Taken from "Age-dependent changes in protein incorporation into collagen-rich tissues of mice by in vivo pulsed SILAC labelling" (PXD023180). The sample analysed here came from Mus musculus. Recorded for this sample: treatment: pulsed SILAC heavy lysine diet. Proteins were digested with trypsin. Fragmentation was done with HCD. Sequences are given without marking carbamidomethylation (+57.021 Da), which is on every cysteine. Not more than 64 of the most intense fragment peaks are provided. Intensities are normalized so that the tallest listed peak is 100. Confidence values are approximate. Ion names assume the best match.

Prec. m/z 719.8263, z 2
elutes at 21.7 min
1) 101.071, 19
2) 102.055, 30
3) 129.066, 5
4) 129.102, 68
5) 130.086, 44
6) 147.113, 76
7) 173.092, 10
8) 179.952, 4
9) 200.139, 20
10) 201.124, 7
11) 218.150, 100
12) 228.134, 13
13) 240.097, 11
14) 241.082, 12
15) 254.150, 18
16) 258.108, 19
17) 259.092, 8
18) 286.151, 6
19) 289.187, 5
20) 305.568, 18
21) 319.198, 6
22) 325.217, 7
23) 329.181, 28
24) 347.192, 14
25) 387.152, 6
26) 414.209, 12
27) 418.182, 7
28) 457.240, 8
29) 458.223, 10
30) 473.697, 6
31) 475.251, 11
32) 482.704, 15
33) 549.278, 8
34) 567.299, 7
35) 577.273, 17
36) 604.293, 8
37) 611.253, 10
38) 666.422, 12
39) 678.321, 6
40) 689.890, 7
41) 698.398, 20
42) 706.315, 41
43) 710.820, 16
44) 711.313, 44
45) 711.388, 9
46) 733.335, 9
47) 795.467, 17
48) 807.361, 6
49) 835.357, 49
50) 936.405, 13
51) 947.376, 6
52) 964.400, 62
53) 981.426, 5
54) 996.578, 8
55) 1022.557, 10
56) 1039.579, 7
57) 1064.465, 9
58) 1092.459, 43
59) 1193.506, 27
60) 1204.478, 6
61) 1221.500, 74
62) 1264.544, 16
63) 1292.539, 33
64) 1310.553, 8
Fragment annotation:
  147.113 y1
  218.150 y2
  347.192 y3
  475.251 y4
  604.293 y5
  733.335 y6
  286.151 b2
  414.209 b3
  577.273 b4
  706.315 b5
  835.357 b6
  418.182 b6++
  964.400 b7
  482.704 b7++
  1092.459 b8
  1221.500 b9
  611.253 b9++
  1292.539 b10
  129.102 y1-H2O
  130.086 y1-NH3
  200.139 y2-H2O
  201.124 y2-NH3
  329.181 y3-H2O
  457.240 y4-H2O
  458.223 y4-NH3
  1264.544 y10-H2O
  947.376 b7-NH3
  473.697 b7-H2O++
  1204.478 b9-NH3
  549.278 a4
  678.321 a5
  807.361 a6
  936.405 a7
  1064.465 a8
  1193.506 a9
  710.820 p-H2O++
  711.313 p-NH3++
  240.097 internal EQ-H2O
  241.082 internal EE-H2O
  258.108 internal EQ
  259.092 internal EE
  387.152 internal EEQ
  101.071 imm(Q)
  102.055 imm(E)
Proposed peptides: {"REQYEEEQEAK": "99%"}
Modifications: none
Formula: C59H91N17O25
Precursor mass error: +0.6 ppm
Matched intensity: 84%
Backbone bonds with an ion: 9 of 10
Cleavage: one end was not made by the enzyme
Order not fixed by the main ion series: R1-E2